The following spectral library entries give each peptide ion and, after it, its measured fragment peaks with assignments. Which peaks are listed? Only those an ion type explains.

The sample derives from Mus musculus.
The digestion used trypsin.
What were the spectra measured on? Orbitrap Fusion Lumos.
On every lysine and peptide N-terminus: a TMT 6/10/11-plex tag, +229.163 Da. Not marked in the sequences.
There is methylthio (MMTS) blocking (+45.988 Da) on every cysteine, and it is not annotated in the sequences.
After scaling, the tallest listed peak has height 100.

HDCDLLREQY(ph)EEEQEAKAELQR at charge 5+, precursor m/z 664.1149
mz 101.071, intensity 12, label immonium Q
mz 102.055, intensity 40, label immonium E
mz 110.071, intensity 21, label immonium H
mz 136.076, intensity 10, label immonium Y
mz 175.119, intensity 25, label y1
mz 216.042, intensity 37, label immonium Y(ph)
mz 230.170, intensity 100, label intact tag
mz 241.631, intensity 16, label b2^2
mz 316.130, intensity 9, label b3^2
mz 367.229, intensity 16, label b1
mz 373.644, intensity 31, label b4^2
mz 416.262, intensity 16, label y3
mz 454.263, intensity 34, label a2
mz 482.256, intensity 25, label b2
mz 487.304, intensity 24, label y6^2
mz 522.821, intensity 62, label y7^2
mz 545.304, intensity 11, label y4
mz 558.343, intensity 9, label internal-EAK
mz 564.778, intensity 16, label b7^2
mz 578.340, intensity 17, label y8-H2O^2
mz 587.343, intensity 64, label y8^2
mz 616.342, intensity 19, label y5
mz 629.300, intensity 18, label b8^2
mz 642.860, intensity 29, label y9-NH3^2
mz 651.372, intensity 53, label y9^2
mz 693.330, intensity 61, label b9^2
mz 706.891, intensity 10, label y10-H2O^2
mz 715.894, intensity 18, label y10^2
mz 746.280, intensity 43, label b4
mz 780.412, intensity 13, label y11^2
mz 814.845, intensity 19, label b10^2
mz 859.362, intensity 13, label b5
mz 879.366, intensity 31, label b11^2
mz 879.867, intensity 42, label b11^2 iso1
mz 943.886, intensity 29, label b12^2
Estimated probability: 99%

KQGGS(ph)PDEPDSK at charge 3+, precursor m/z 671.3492
mz 230.170, intensity 50, label intact tag
mz 294.217, intensity 5, label b1^2
mz 338.197, intensity 5, label y4^2
mz 342.128, intensity 4, label internal-PDE
mz 358.246, intensity 6, label b2^2
mz 376.275, intensity 16, label y1
mz 386.757, intensity 5, label b3^2
mz 415.268, intensity 9, label b4^2
mz 449.779, intensity 100, label b5-H3PO4^2
mz 463.307, intensity 50, label y2
mz 498.766, intensity 4, label b5^2
mz 555.818, intensity 39, label b7-H3PO4^2
mz 578.335, intensity 9, label y3
mz 587.427, intensity 7, label b1
mz 604.807, intensity 14, label b7^2
mz 620.340, intensity 18, label b8-H3PO4^2
mz 638.689, intensity 90, label precursor-H3PO4^3
mz 669.328, intensity 8, label b8^2
mz 675.387, intensity 47, label y4
mz 726.380, intensity 8, label b10-H3PO4^2
mz 786.419, intensity 12, label y5-H2O
mz 804.430, intensity 21, label y5
mz 898.552, intensity 8, label b5-H3PO4
mz 919.458, intensity 6, label y6
mz 920.464, intensity 6, label y6 iso1
mz 998.495, intensity 5, label y7-H2O
mz 1016.510, intensity 33, label y7
mz 1110.630, intensity 5, label b7-H3PO4
mz 1239.670, intensity 4, label b8-H3PO4
Estimated probability: 99%